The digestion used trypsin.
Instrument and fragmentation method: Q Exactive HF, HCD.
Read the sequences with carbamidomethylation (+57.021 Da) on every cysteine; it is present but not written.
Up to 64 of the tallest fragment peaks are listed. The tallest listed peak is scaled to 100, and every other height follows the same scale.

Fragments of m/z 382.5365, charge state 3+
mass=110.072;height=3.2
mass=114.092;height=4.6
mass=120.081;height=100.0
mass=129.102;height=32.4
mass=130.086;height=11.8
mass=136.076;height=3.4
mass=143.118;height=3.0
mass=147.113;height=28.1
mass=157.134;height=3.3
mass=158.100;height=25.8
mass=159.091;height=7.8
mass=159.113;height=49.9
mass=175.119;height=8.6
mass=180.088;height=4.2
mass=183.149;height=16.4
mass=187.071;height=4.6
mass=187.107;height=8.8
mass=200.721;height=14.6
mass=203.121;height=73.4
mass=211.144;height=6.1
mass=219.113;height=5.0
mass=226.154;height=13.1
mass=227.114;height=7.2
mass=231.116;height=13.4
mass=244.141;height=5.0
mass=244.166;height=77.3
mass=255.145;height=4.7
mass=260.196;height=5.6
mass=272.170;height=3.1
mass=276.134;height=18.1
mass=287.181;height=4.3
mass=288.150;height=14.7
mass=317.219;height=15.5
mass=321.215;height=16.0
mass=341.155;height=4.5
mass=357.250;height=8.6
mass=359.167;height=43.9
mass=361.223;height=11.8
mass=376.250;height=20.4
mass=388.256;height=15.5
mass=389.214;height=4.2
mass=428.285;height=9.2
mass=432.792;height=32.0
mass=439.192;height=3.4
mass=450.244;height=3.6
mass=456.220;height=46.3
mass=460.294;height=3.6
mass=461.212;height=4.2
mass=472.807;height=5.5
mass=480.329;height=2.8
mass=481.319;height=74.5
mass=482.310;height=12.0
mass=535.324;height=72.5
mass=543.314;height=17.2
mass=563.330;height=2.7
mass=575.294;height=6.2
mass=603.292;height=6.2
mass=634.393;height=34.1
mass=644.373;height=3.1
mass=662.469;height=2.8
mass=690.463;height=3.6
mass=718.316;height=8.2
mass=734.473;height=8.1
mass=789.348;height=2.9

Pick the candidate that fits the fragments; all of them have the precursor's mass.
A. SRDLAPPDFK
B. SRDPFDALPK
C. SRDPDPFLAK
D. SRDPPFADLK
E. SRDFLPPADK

Answer: B
b and y ions matched to peaks: 4 for A, 12 for B, 5 for C, 6 for D and 4 for E.

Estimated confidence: 0.99
Annotation: {"immonium F": 120.081, "y_1-H2O": 129.102, "y_1-NH3": 130.086, "y_1": 147.113, "b_3 2+": 180.088, "y_2-H2O": 226.154, "b_2-NH3": 227.114, "b_2": 244.141, "y_2": 244.166, "b_3-H2O": 341.155, "y_3": 357.250, "b_3": 359.167, "y_4": 428.285, "b_4-NH3": 439.192, "b_4": 456.220, "y_5": 543.314, "a_5": 575.294, "b_5": 603.292, "b_6": 718.316, "b_7": 789.348}